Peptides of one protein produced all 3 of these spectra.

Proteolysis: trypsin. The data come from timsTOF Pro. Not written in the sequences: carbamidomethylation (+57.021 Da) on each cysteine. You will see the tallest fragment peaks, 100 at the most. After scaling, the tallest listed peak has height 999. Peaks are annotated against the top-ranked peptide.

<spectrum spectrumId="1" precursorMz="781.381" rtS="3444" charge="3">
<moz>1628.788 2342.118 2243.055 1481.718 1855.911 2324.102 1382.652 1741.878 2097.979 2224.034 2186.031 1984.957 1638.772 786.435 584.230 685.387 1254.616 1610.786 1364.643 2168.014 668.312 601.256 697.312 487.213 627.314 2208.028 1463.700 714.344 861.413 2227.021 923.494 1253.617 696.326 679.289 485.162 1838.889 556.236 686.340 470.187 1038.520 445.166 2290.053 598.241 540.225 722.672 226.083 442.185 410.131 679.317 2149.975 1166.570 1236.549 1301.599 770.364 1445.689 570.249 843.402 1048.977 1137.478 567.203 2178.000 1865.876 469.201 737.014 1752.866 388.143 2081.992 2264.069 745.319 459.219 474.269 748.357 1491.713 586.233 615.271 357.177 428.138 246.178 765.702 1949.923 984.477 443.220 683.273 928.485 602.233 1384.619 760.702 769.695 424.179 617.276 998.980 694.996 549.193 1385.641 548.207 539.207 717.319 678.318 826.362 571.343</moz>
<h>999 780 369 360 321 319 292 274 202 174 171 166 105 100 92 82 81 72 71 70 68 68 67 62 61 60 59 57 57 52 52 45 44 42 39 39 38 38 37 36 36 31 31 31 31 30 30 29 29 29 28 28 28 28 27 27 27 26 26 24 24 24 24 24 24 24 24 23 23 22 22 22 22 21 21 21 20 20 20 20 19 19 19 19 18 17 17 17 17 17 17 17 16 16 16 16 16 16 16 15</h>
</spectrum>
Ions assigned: 246.18 is y2, 357.18 is internal ENI, 388.14 is internal GSNE, 445.17 is internal SNEN, 459.22 is a5, 469.20 is b5-H2O, 470.19 is b5-NH3, 474.27 is internal NIFV, 487.21 is b5, 571.34 is y5, 584.23 is b6-NH3, 601.26 is b6, 627.31 is y12++, 685.39 is y7, 686.34 is a7, 696.33 is b7-H2O, 697.31 is b7-NH3, 714.34 is b7, 748.36 is y21+++, 786.44 is y8, 843.40 is b8-H2O, 861.41 is b8, 923.49 is y9, 984.48 is y18-NH3++, 1038.52 is y10, 1048.98 is b20++, 1166.57 is y11, 1253.62 is y12, 1364.64 is y13-H2O, 1382.65 is y13, 1463.70 is y14-H2O, 1481.72 is y14, 1610.79 is y15-H2O, 1628.79 is y15, 1741.88 is y16, 1838.89 is y17-NH3, 1855.91 is y17, 1984.96 is y18, 2168.01 is y20-H2O, 2178.00 is b21-H2O, 2186.03 is y20, 2243.06 is y21, 2342.12 is prec
Top candidate: VGSNENIFVESQDHTGGPLDVK
Confidence in the match: 0.99

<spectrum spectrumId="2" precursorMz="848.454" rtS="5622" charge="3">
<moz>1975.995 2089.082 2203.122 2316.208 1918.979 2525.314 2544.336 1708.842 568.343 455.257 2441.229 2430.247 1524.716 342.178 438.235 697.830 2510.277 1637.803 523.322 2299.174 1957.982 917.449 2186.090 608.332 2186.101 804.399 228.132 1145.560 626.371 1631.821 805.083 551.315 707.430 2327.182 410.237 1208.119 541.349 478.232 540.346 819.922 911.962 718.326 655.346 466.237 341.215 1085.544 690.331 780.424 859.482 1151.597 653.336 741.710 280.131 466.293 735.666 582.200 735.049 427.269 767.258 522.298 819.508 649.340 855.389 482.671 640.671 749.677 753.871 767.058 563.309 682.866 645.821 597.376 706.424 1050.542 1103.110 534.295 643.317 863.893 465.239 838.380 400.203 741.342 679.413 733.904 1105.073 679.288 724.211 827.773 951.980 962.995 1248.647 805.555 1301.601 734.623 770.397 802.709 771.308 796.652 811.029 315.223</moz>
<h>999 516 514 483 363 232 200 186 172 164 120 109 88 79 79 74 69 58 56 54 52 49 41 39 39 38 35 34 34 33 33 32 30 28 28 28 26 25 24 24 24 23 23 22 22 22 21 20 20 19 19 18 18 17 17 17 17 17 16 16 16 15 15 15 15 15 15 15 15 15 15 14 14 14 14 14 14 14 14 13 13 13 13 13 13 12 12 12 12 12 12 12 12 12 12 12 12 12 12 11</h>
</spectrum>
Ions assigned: 228.13 is b2, 341.22 is b3, 342.18 is internal NLN, 438.24 is b4-NH3, 455.26 is b4, 522.30 is y4, 523.32 is internal PLAIQ, 540.35 is a5, 551.32 is b5-NH3, 568.34 is b5, 608.33 is b6-NH3, 653.34 is y5, 735.05 is y19+++, 917.45 is y7, 1145.56 is y9, 1524.72 is y12, 1637.80 is y13, 1708.84 is y14, 1918.98 is y16, 1957.98 is y17-H2O, 1976.00 is y17, 2089.08 is y18, 2186.10 is y19-NH3, 2203.12 is y19, 2299.17 is y20-NH3, 2316.21 is y20, 2430.25 is y21
Top candidate: INLNLGPLAIQNHDLTYMFLSR
Confidence in the match: 0.99

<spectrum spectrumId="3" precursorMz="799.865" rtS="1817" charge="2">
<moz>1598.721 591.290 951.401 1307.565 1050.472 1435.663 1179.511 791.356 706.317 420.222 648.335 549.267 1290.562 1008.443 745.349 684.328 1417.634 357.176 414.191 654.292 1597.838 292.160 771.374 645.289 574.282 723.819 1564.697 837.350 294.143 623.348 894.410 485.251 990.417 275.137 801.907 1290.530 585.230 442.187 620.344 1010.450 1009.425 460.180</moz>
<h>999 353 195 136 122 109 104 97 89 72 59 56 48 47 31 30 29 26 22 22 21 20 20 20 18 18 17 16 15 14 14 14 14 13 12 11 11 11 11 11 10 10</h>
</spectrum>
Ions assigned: 275.14 is b2-NH3, 292.16 is b2, 357.18 is internal QEV, 420.22 is b3, 549.27 is b4, 591.29 is y5, 645.29 is y11-H2O++, 648.34 is b5, 654.29 is y11++, 706.32 is y6, 745.35 is b6-NH3, 791.36 is prec-NH3++, 837.35 is y7, 951.40 is y8, 1008.44 is b8, 1050.47 is y9, 1179.51 is y10, 1290.53 is y11-NH3, 1307.57 is y11, 1435.66 is y12, 1598.72 is prec
Top candidate: YKQEVNMDPMSTR
Confidence in the match: 0.99

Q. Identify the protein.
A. Complement C3 (LOC115177199, A0A674DTC4, Salmo trutta).